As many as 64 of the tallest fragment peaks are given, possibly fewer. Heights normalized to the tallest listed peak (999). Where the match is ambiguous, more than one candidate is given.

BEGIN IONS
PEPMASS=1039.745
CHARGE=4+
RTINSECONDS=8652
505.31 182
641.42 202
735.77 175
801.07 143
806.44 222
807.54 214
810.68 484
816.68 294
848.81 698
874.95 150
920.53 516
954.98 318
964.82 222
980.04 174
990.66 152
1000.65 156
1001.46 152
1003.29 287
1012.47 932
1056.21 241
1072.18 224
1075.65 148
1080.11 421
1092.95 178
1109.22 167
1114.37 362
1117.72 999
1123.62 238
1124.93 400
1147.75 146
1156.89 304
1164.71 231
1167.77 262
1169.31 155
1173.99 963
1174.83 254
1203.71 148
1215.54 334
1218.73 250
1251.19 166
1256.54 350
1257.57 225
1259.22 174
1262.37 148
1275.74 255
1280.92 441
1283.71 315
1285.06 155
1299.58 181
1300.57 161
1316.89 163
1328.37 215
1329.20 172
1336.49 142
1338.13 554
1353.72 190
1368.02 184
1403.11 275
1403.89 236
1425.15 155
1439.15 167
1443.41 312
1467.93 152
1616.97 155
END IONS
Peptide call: RTAAEQVDYLEQLVDKYPIITIEDGMDENDWDGWK - strong
Modified residues: none
Chemical formula: C184H275N45O63S
Theoretical neutral mass: 4154.9419 Da
Matched intensity: 27%
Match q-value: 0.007
Protein: Enolase (eno, A6QF85)
Residues: 269-303
Species: Staphylococcus aureus
Annotation: y4 505.31 | y6 806.44 | y7 920.53 | b10 1147.75 | b14 1616.97 | b17++ 1012.47 | b20++ 1173.99 | b21+++ 816.68 | b22++ 1280.92 | b24++ 1403.11 | b32+++ 1256.54 | b20-H2O++ or y9 1164.71

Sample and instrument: Taxon: Staphylococcus aureus subsp. aureus str. Newman. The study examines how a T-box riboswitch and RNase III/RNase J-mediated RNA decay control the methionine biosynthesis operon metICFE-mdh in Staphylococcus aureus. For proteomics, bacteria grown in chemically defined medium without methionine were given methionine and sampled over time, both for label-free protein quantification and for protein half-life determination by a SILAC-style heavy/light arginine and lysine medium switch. Proteins were subjected to digestion with trypsin. Fragmentation used: CID. MS2 resolution: low (0.5 m/z tolerance).